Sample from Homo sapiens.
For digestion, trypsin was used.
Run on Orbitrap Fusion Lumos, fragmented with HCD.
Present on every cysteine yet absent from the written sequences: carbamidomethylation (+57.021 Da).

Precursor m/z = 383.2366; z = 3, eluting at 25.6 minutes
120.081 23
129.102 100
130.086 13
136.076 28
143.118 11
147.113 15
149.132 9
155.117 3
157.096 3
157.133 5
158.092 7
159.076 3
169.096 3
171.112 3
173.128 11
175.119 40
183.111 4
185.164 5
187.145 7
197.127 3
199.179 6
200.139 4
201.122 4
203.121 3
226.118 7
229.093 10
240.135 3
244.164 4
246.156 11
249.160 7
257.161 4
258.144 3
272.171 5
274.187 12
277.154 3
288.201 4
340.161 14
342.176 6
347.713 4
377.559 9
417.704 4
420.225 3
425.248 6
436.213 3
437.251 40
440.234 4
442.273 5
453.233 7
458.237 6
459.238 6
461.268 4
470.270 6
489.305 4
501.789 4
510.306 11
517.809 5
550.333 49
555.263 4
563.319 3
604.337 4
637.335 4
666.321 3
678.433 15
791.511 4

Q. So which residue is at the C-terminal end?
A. R, arginine.

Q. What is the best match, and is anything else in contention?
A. KNNIKLYVR (confidence 99%)

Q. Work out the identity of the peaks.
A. 175.119: y1+ | 274.187: y2+ | 437.251: y3+ | 550.333: y4+ | 678.433: y5+ | 791.511: y6+ | 510.306: y8++ | 470.270: b4+ | 158.092: y1-NH3+ | 257.161: y2-NH3+ | 420.225: y3-NH3+ | 501.789: y8-NH3++ | 226.118: b2-NH3+ | 340.161: b3-NH3+ | 347.713: b6-NH3++ | 377.559: prec-NH3+++ | 229.093: int(NN) | 249.160: int(LY-CO) | 277.154: int(LY) | 342.176: int(NNI) | 136.076: Imm-Y